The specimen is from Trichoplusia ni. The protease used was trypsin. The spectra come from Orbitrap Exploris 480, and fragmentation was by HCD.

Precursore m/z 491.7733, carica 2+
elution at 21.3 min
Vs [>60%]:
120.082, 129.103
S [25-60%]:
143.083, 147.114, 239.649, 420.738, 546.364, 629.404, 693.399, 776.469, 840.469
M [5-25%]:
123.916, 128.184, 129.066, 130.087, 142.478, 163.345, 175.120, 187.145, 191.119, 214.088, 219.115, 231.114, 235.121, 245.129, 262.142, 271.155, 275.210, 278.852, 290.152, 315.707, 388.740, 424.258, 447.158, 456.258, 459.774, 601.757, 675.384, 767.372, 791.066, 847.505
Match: AAFM[Oxidation]GTLKK
Certainty: very high, 99%
Chemical formula: C44H75N11O12S | Theoretical neutral mass: 981.5317 Da | Precursor mass error: +0.3 ppm | Intensity explained: 77%
Assignments: [(147.114, "y1"), (275.210, "y2"), (546.364, "y5"), (693.399, "y6"), (840.469, "y7"), (420.738, "y7++"), (456.258, "y8++"), (143.083, "b2"), (290.152, "b3"), (129.103, "y1-H2O"), (130.087, "y1-NH3"), (629.404, "y6-CH4SO"), (675.384, "y6-H2O"), (776.469, "y7-CH4SO"), (388.740, "y7-CH4SO++"), (847.505, "y8-CH4SO"), (424.258, "y8-CH4SO++"), (459.774, "precursor-CH4SO++"), (191.119, "int AF-CO"), (219.115, "int AF"), (120.082, "Imm-F")]